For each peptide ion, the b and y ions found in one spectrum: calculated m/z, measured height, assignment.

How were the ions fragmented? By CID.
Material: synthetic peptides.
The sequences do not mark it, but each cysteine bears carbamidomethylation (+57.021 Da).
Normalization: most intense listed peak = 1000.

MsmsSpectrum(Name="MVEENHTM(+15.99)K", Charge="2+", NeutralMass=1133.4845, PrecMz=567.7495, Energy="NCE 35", productMz=[231.116, 294.148, 360.159, 395.196, 421.179, 452.695, 489.201, 494.697, 502.229, 532.255, 603.244, 646.298, 740.303, 775.340, 841.351, 904.383, 988.386, 1003.451], abundance=[245, 76, 113, 208, 76, 434, 113, 57, 358, 189, 57, 245, 208, 377, 208, 1000, 132, 113], annotation=["b2", "y2", "b3", "y3", "b7(2+)", "y7(2+)", "b4", "b8(2+)", "y8(2+)", "y4", "b5", "y5", "b6", "y6", "b7", "y7", "b8", "y8"])

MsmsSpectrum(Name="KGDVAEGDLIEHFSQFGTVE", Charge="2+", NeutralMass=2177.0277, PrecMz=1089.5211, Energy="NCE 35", productMz=[400.219, 405.198, 471.256, 552.266, 600.299, 632.812, 657.320, 680.325, 706.346, 749.862, 767.357, 772.347, 813.892, 885.431, 887.426, 889.915, 914.425, 915.936, 966.460, 998.515, 1015.995, 1025.474, 1051.484, 1127.558, 1180.527, 1264.617, 1293.611, 1406.695, 1411.685, 1498.717, 1521.722, 1578.743, 1626.776, 1707.786, 1773.844, 1778.823, 1877.892], abundance=[25, 25, 75, 125, 175, 50, 50, 50, 75, 150, 125, 375, 300, 200, 1000, 50, 100, 225, 950, 875, 1000, 75, 350, 400, 275, 400, 125, 225, 475, 200, 25, 200, 275, 50, 50, 50, 75], annotation=["b4", "y4", "b5", "y5", "b6", "b12(2+)", "b7", "y6", "b13(2+)", "b14(2+)", "y7", "b8", "b15(2+)", "b9", "b16(2+)", "y16(2+)", "y8", "b17(2+)", "b18(2+)", "b10", "b19(2+)", "y19(2+)", "y9", "b11", "y10", "b12", "y11", "y12", "b13", "b14", "y13", "y14", "b15", "y15", "b16", "y16", "y17"])

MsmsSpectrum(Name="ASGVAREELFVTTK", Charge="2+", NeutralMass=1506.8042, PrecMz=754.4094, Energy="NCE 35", productMz=[248.160, 315.166, 349.208, 400.698, 448.277, 457.241, 530.775, 542.305, 561.811, 580.309, 595.345, 597.330, 630.833, 646.864, 671.347, 675.375, 681.357, 708.429, 718.891, 800.390, 837.472, 913.474, 966.514, 1060.542, 1122.615, 1159.611, 1193.652, 1260.658, 1361.706], abundance=[96, 14, 329, 14, 151, 27, 96, 41, 27, 41, 164, 41, 137, 55, 82, 137, 192, 205, 82, 247, 55, 384, 55, 616, 27, 1000, 41, 425, 192], annotation=["y2", "b4", "y3", "b8(2+)", "y4", "b9(2+)", "b10(2+)", "b6", "y9(2+)", "b11(2+)", "y5", "y10(2+)", "b12(2+)", "y11(2+)", "b7", "y12(2+)", "b13(2+)", "y6", "y13(2+)", "b8", "y7", "b9", "y8", "b10", "y9", "b11", "y10", "b12", "b13"])

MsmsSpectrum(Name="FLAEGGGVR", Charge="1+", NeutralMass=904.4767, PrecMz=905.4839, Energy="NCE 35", productMz=[261.160, 274.187, 331.209, 332.197, 388.230, 445.252, 461.239, 518.261, 574.294, 575.282, 632.304, 645.331, 731.372, 758.416], abundance=[20, 10, 20, 20, 20, 1000, 30, 20, 50, 40, 60, 60, 110, 70], annotation=["b2", "y2", "y3", "b3", "y4", "y5", "b4", "b5", "y6", "b6", "b7", "y7", "b8", "y8"])

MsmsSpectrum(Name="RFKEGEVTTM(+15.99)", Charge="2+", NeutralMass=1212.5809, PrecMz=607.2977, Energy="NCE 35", productMz=[267.101, 304.177, 368.149, 423.727, 432.272, 467.217, 474.251, 524.775, 561.314, 618.336, 653.281, 747.378, 782.324, 846.447, 947.495, 1048.542], abundance=[441, 59, 206, 88, 206, 118, 206, 412, 235, 59, 59, 412, 29, 1000, 353, 265], annotation=["y2", "b2", "y3", "b7(2+)", "b3", "y4", "b8(2+)", "b9(2+)", "b4", "b5", "y6", "b6", "y7", "b7", "b8", "b9"])

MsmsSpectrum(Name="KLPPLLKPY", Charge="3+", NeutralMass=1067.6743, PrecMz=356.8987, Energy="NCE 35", productMz=[182.081, 218.650, 242.186, 260.660, 275.192, 279.134, 331.734, 339.239, 407.229, 414.255, 436.292, 444.307, 520.313, 549.376, 633.397], abundance=[30, 120, 40, 260, 150, 60, 30, 180, 130, 90, 710, 20, 1000, 120, 70], annotation=["y1", "b4(2+)", "b2", "y4(2+)", "b5(2+)", "y2", "b6(2+)", "b3", "y3", "y7(2+)", "b4", "b8(2+)", "y4", "b5", "y5"])

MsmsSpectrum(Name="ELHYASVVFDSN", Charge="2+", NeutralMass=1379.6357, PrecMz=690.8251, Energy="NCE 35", productMz=[220.093, 335.120, 482.188, 523.769, 543.256, 569.762, 581.257, 614.293, 624.798, 680.325, 701.325, 767.357, 800.394, 899.462, 1046.531, 1161.557, 1248.589], abundance=[60, 80, 390, 70, 20, 80, 500, 70, 1000, 40, 40, 60, 330, 850, 390, 170, 90], annotation=["y2", "y3", "y4", "b9(2+)", "b4", "y10(2+)", "y5", "b5", "b11(2+)", "y6", "b6", "y7", "b7", "b8", "b9", "b10", "b11"])

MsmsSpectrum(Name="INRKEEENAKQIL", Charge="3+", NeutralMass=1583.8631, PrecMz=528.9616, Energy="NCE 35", productMz=[228.134, 245.186, 321.190, 373.245, 384.235, 385.711, 408.235, 450.233, 472.756, 501.340, 507.254, 512.330, 537.277, 542.773, 572.377, 601.325, 606.820, 641.373, 670.849, 679.375, 686.420, 727.392, 736.397, 770.416, 815.462, 899.458, 1084.538], abundance=[208, 69, 42, 28, 28, 83, 14, 139, 194, 208, 153, 236, 28, 125, 42, 42, 403, 69, 986, 1000, 97, 903, 500, 42, 56, 14, 14], annotation=["b2", "y2", "b5(2+)", "y3", "b3", "b6(2+)", "y7(2+)", "b7(2+)", "y8(2+)", "y4", "b8(2+)", "b4", "y9(2+)", "b9(2+)", "y5", "y10(2+)", "b10(2+)", "b5", "b11(2+)", "y11(2+)", "y6", "b12(2+)", "y12(2+)", "b6", "y7", "b7", "b9"])

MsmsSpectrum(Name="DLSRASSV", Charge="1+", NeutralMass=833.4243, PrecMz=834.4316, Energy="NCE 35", productMz=[472.251, 519.289, 543.289, 606.321, 630.321, 717.353, 719.405], abundance=[100, 30, 20, 50, 20, 90, 1000], annotation=["b4", "y5", "b5", "y6", "b6", "b7", "y7"])